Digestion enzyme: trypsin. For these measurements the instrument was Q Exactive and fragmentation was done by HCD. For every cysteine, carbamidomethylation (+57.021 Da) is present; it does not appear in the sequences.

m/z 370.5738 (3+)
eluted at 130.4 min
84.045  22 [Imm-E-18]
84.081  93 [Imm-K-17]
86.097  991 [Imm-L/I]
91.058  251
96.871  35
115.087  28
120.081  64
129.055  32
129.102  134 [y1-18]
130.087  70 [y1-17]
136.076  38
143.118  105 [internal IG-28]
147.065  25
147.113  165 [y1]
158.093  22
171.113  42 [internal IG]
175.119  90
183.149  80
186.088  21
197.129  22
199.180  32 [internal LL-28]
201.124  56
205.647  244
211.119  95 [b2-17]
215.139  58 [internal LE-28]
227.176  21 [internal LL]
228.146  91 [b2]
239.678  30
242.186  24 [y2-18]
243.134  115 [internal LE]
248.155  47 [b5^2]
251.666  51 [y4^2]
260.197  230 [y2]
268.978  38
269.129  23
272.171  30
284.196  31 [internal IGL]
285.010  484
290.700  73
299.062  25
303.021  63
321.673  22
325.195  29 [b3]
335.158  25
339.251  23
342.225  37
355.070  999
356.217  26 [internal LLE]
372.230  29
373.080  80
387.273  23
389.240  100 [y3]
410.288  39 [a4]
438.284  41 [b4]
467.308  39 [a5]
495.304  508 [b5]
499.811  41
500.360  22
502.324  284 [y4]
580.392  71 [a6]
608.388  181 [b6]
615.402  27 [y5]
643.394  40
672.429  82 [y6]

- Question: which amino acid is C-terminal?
  Lysine, K.

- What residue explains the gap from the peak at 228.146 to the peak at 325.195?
  The observed gap, 97.049, agrees with the residue mass of proline (P), 97.053.

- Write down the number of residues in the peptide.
  Residue count: 10.

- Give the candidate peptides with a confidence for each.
  ARPIGLLELK
Match confidence: confident, 99%
Alternatives: none in contention

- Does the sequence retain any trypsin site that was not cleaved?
  No.

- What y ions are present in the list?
  y1, y2, y3, y4, y5 and y6.

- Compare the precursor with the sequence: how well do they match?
  The theoretical value, m/z 370.5729, yields a relative error of +2.5 ppm.